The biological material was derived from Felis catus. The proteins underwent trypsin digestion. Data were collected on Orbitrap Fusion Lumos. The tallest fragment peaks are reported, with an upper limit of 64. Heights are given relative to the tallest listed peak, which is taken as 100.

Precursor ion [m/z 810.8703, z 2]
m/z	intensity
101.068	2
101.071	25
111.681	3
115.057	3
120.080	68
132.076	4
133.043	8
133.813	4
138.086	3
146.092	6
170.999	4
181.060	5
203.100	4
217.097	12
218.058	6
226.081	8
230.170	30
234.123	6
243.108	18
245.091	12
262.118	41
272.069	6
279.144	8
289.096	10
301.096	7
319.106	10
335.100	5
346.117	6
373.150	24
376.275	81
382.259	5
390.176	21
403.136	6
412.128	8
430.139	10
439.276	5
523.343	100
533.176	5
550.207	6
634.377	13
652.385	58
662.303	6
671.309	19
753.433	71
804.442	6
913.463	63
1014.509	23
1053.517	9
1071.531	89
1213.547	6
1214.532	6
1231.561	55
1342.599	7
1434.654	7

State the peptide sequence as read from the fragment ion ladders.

The precursor sits at m/z 810.8703 with charge 2+, so the neutral mass is 1619.726 Da.

y ions, from the C-terminus, starting at water plus a proton (19.018):
y1 376.275: +357.257 = K(+229.16)
y2 523.343: +147.068 = F
y3 652.385: +129.042 = E
y4 753.433: +101.048 = T
y5 913.463: +160.030 = C(+57.02)
y6 1014.509: +101.046 = T
y7 1071.531: +57.022 = G
y8 1231.561: +160.030 = C(+57.02)
Remaining mass between the last y ion and MH+: 389.17 = residues not identified by this step

b ions read from the N-terminal end; the starting point is a proton (1.007):
b2 262.118: +261.111 = tentatively F + N, order unknown
b3 390.176: +128.058 = Q
b4 550.207: +160.031 = C(+57.02)

So far the sequence reads [gap 261.111]QC[Carbamidomethyl]GTC[Carbamidomethyl]TEFK[TMT6plex], with masses in place of the unread parts.

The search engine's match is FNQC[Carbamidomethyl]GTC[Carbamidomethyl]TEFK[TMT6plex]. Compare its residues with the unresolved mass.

FN weighs 261.111, for the gap of 261.111.
The whole peptide comes to 1619.728 Da, against 1619.726 measured.

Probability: 99%
Fragment assignments: imm(Q) = 101.071 | imm(F) = 120.080 | imm(C(cam)) = 133.043 | int. C[Carbamidomethyl]G = 218.058 | whole tag = 230.170 | a2 = 234.123 | int. NQ = 243.108 | b2-17 = 245.091 | b2 = 262.118 | int. QC[Carbamidomethyl] = 289.096 | int. C[Carbamidomethyl]GT-18 = 301.096 | int. C[Carbamidomethyl]GT = 319.106 | int. QC[Carbamidomethyl]G = 346.117 | b3-17 = 373.150 | y1 = 376.275 | b3 = 390.176 | int. NQC[Carbamidomethyl] = 403.136 | y2 = 523.343 | b4-17 = 533.176 | b4 = 550.207 | y3-18 = 634.377 | y3 = 652.385 | y9-18^2+ = 671.309 | y4 = 753.433 | y5 = 913.463 | y6 = 1014.509 | y7-18 = 1053.517 | y7 = 1071.531 | y8-18 = 1213.547 | y8-17 = 1214.532 | y8 = 1231.561 | y9-17 = 1342.599